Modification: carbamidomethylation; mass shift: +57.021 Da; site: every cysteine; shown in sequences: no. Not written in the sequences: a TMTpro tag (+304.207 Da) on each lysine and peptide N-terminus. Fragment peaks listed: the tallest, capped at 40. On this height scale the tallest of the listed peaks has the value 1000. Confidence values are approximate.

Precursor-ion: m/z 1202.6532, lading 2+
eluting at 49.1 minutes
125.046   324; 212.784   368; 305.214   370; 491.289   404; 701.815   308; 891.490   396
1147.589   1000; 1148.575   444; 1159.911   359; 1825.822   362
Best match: WLAESPVGLPPEEEDK (low, 60%)
Measured neutral mass: 2403.292 Da
Peak annotations: 305.214 whole tag, 491.289 b1, 891.490 b5, 1147.589 y7

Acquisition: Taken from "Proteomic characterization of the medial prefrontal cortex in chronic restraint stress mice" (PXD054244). The material is from Mus musculus. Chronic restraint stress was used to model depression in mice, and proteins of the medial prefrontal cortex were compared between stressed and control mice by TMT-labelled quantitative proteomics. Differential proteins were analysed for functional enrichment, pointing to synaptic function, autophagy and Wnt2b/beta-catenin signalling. Sample conditions: material: medial prefrontal cortex. enzyme=trypsin. Instrument for these spectra: Orbitrap Fusion Lumos.